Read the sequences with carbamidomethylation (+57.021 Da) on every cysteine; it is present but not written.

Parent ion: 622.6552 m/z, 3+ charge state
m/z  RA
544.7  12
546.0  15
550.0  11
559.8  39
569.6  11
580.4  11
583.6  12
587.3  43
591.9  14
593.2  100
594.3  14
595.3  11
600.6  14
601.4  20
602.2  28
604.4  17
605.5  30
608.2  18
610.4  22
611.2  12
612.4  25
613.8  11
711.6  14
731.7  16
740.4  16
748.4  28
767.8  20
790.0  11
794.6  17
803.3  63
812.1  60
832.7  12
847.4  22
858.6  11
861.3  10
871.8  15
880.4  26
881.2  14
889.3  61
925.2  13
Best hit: TKEEIEQFLTDSLAK[Carbamyl]A
ID confidence: probable
PTMs: carbamylation on K15
Formula: C81H132N20O30
Theoretical neutral mass: 1864.9418 Da
Precursor error: +1.0 ppm
Intensity explained: 39%
Taxon: Bacillus subtilis
Order taken from the database: T1-F8, D11-S12
Fragment matches:
559.8,b9++
593.2,b15+++
610.4,b10++
711.6,b12++
748.4,y7+
767.8,b13++
803.3,b14++
861.3,y8+
889.3,b15++

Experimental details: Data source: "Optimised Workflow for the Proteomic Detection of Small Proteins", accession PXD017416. The analysed material came from Bacillus subtilis subsp. subtilis str. 168. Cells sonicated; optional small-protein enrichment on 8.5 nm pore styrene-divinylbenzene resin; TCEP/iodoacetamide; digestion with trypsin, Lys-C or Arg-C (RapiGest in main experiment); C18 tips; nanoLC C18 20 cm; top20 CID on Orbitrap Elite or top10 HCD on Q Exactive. Sample details: strain: 168 trp+; material: cells; extract: Lys-C digest; method: LTQ Orbitrap Elite, CID. The digestion used trypsin. The data were collected using CID fragmentation. Fragment tolerance: 0.5 m/z.